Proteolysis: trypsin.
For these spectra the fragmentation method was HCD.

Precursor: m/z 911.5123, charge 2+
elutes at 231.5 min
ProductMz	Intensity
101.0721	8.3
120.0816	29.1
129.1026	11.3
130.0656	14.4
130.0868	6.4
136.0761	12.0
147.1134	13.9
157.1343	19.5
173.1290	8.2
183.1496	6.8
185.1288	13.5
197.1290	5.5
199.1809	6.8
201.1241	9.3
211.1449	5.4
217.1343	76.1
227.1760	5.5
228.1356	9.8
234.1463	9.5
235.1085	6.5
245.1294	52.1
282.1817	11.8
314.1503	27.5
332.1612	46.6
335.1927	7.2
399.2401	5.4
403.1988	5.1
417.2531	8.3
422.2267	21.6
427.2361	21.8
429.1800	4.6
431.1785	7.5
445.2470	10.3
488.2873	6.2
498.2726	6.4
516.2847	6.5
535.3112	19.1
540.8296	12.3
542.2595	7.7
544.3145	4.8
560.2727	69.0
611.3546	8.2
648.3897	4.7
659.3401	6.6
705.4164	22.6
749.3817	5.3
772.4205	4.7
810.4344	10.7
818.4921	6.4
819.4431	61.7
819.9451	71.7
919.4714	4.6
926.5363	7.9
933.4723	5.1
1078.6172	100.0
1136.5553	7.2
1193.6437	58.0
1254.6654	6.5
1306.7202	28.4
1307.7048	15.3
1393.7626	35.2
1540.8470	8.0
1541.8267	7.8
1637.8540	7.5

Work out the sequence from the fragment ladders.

In neutral form, the 2+ precursor at m/z 911.5123 has a mass of 1821.010 Da.

y ladder from the C-terminus, baseline water + proton = 19.018:
y1 147.1134: +128.0956 = K
y2 234.1463: +87.0329 = S
y3 335.1927: +101.0464 = T
y4 422.2267: +87.0340 = S
y5 535.3112: +113.0845 = L/I
y6 648.3897: +113.0785 = L/I
y7 705.4164: +57.0267 = G
y8 818.4921: +113.0757 = L/I
y10 1078.6172: +260.1251 = perhaps L/I + M(+15.99), or P + Y (order unknown)
y11 1193.6437: +115.0265 = D
y12 1306.7202: +113.0765 = L/I
y13 1393.7626: +87.0424 = S
y14 1540.8470: +147.0844 = F
Gap from the last y ion to MH+: 281.17 = a gap that this step does not resolve

Reading the b ions from the N-terminus, with a proton (1.007) as the start:
b2 185.1288: +184.1215 = perhaps A + L/I (order unknown)
b3 282.1817: +97.0529 = P
b5 516.2847: +234.1030 = perhaps A + Y, or F + S, or H + P (order unknown)

What the steps support is {184.1215}PFSLD{260.1251}LGLLSTSK; they leave the rest open. L is written for L/I.

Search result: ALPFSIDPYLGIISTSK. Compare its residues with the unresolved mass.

Gap 184.1215 -> AL (184.121)
Gap 260.1251 -> PY (260.116)
The peptide's calculated mass is 1820.992 Da.

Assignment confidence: secure
Annotated peaks:
120.0816 Imm-F
129.1026 y1-18
130.0868 y1-17
136.0761 Imm-Y
147.1134 y1
157.1343 a2
173.1290 internal SI-28
183.1496 internal LP-28
185.1288 b2
199.1809 internal II-28
201.1241 internal SI
211.1449 internal LP
217.1343 internal PF-28
227.1760 internal II
234.1463 y2
235.1085 internal FS
245.1294 internal PF
282.1817 b3
314.1503 internal PFS-18
332.1612 internal PFS
335.1927 y3
422.2267 y4
445.2470 internal LPFS
488.2873 a5
498.2726 b5-18
516.2847 b5
535.3112 y5
544.3145 internal PYLGI
560.2727 internal PFSID
611.3546 b6-18
648.3897 y6
705.4164 y7
810.4344 y15-18^2+
818.4921 y8
819.4431 y15^2+
819.9451 y15^2+ isotope
1078.6172 y10
1193.6437 y11
1306.7202 y12
1393.7626 y13
1540.8470 y14